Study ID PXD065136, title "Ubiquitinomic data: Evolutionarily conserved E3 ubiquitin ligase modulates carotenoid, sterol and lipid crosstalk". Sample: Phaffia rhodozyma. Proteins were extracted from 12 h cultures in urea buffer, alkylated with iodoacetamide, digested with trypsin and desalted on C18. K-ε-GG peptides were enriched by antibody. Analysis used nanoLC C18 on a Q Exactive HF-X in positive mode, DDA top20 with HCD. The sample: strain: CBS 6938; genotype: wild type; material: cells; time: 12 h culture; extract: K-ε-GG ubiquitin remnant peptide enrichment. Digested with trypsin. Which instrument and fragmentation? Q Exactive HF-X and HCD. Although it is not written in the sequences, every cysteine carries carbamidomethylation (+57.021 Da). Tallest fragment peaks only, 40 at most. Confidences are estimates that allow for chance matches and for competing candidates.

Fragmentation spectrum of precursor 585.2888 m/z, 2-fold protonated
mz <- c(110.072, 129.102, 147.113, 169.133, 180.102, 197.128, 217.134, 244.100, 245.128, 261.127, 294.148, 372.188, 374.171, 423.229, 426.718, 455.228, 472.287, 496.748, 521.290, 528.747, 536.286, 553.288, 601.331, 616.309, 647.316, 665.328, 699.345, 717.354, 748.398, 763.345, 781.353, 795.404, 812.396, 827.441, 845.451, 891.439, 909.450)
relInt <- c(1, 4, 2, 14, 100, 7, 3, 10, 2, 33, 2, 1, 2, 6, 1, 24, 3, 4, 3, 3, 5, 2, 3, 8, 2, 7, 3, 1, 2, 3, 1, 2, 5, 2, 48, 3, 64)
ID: LM[Oxidation]PFEK[GG]M[Oxidation]K (0.99)
Modifications: oxidation on M2, a diglycine remnant of ubiquitin on K6 and oxidation on M7
Formula: C51H84N12O15S2
Explained intensity: 62%
Backbone bonds with an ion: 7 of 7
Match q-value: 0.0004
Protein: Thioredoxin binding protein TBP-2/VDUP1 (A0A0F7SEU7)
Residues: 361-368
Organism: Phaffia rhodozyma
Fragment ions: 147.113 = y1, 294.148 = y2, 536.286 = y3, 665.328 = y4, 812.396 = y5, 909.450 = y6, 455.228 = y6^2, 528.747 = y7^2, 261.127 = b2, 129.102 = y1-18, 472.287 = y3-64, 601.331 = y4-64, 647.316 = y4-18, 748.398 = y5-64, 845.451 = y6-64, 891.439 = y6-18, 423.229 = y6-64^2, 496.748 = y7-64^2, 197.128 = b2-64, 553.288 = precursor-64^2, 374.171 = internal PFE, 616.309 = internal PFEK[GG], 763.345 = internal PFEK[GG]M[Oxidation]